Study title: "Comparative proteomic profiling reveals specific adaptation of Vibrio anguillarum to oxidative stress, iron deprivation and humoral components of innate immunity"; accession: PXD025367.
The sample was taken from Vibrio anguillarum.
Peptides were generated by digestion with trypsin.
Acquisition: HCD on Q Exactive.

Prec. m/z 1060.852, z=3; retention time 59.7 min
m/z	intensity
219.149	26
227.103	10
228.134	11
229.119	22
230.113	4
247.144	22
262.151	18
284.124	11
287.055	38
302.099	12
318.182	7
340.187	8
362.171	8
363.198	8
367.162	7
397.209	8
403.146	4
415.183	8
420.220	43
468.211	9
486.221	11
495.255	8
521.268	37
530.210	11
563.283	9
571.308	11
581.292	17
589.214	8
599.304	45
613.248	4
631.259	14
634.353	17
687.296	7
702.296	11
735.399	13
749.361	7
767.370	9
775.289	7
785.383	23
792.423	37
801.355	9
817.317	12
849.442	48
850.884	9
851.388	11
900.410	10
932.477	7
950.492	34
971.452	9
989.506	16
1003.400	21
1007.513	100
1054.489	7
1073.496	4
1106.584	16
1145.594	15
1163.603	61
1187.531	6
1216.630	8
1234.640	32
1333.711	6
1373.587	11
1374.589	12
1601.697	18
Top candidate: TTGPEIWDATDGEIDVFVAGVGTGGTLTGTSR
Assignment confidence: 0.99
Modifications: none | Molecular formula: C137H214N36O51 | Calculated mass: 3179.5259 Da | Share of listed intensity explained: 82% | Bonds covered: 22 of 31 | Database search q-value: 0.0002 | Protein match: Cysteine synthase (cysK, A0A191W2I1) | Location: 156-187 | Observed mass: 3179.534 Da
Annotated peaks: int VF-CO 219.149, int PE 227.103, int VAG 228.134, int ID 229.119, int VF 247.144, y2 262.151, int GPE 284.124, int DGE 302.099, int FVA 318.182, int PEI 340.187, int DVF 362.171, y3 363.198, int GPEI 397.209, int DATD 403.146, int DGEI 415.183, y4 420.220, b5-H2O 468.211, b5 486.221, y11-H2O^2 495.255, y5 521.268, a6 571.308, b6-H2O 581.292, b6 599.304, y6 634.353, y7 735.399, b7-H2O 767.370, b7 785.383, y8 792.423, y9 849.442, b8 900.410, y10-H2O 932.477, y10 950.492, b9 971.452, y11-H2O 989.506, y11 1007.513, b10-H2O 1054.489, y12 1106.584, y13-H2O 1145.594, y13 1163.603, b11 1187.531, y14-H2O 1216.630, y14 1234.640, y15 1333.711, b13 1373.587, b13 M+1 1374.589, b15 1601.697